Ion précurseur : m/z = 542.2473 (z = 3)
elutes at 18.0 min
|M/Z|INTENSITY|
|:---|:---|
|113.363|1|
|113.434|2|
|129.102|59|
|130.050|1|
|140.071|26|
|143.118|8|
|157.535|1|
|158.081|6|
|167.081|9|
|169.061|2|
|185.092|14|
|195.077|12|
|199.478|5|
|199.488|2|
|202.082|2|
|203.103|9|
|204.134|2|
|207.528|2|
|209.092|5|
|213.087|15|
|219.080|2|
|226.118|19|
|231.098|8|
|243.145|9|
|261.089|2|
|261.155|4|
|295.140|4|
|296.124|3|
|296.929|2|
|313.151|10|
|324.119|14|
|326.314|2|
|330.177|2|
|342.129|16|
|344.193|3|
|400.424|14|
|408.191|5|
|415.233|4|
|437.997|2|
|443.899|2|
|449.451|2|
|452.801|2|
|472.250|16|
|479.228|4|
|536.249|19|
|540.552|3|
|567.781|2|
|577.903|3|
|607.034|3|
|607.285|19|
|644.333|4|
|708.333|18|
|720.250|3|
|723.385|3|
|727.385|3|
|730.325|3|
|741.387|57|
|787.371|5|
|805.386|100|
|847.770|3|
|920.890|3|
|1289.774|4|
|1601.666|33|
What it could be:
  ETEMSNKPTAGAM(ox)GGK: confident
PTMs: oxidation on M13
Chemical formula: C64H109N19O26S2
Theoretical neutral mass: 1623.7233 Da
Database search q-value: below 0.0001
Protein match: Putative crp1/csrp1/crip1 (G4VJG3)
Taxon: Schistosoma mansoni
Measured neutral mass: 1623.720 Da
Annotated peaks: y_9 at 805.39; y_1-H2O at 129.10; y_9-CH4SO at 741.39; y_6 at 536.25; y_7 at 607.29; y_8 at 708.33; b_3-H2O at 342.13; y_6-CH4SO at 472.25; b_2-H2O at 213.09; a_2 at 203.10; y_3-H2O at 243.15; b_2 at 231.10; y_9-H2O at 787.37; y_4 at 408.19; y_8-CH4SO at 644.33; y_3 at 261.16; y_5 at 479.23; y_4-CH4SO at 344.19; y_12^2 at 567.78; SNK internal at 330.18; y_2 at 204.13

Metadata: Species of origin: Schistosoma mansoni. Recorded for this sample: material: esophageal fragment of adult worm; time: adult, 45 days after mouse infection. Proteins were cut into peptides with trypsin. Acquisition was done on Q Exactive HF.